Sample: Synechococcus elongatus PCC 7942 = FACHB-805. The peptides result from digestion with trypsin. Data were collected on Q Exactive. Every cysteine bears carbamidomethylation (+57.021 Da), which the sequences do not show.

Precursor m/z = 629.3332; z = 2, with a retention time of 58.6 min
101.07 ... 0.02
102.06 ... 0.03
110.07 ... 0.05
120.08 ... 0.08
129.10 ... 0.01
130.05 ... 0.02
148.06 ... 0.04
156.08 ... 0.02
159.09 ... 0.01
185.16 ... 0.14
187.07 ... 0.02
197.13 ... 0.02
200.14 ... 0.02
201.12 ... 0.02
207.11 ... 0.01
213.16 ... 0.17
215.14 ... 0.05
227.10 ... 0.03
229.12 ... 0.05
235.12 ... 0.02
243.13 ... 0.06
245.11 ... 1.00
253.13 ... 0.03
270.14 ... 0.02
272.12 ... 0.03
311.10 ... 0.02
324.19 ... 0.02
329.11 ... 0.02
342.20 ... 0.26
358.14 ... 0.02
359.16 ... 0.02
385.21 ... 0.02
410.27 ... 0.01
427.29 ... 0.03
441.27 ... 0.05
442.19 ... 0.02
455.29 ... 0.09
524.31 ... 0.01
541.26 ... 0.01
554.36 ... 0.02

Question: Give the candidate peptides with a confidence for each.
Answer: IVEIVGDSSLPE, probability 0.99

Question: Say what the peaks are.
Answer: immonium E 102.06 | y1-18 130.05 | y1 148.06 | a2 185.16 | int. SL 201.12 | b2 213.16 | int. EI-28 215.14 | y2-18 227.10 | int. VE 229.12 | int. EI 243.13 | y2 245.11 | int. VGD 272.12 | b3-18 324.19 | b3 342.20 | int. VGDS 359.16 | int. IVGD 385.21 | a4 427.29 | int. VEIV 441.27 | b4 455.29 | b5 554.36

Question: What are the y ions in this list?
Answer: y1 and y2.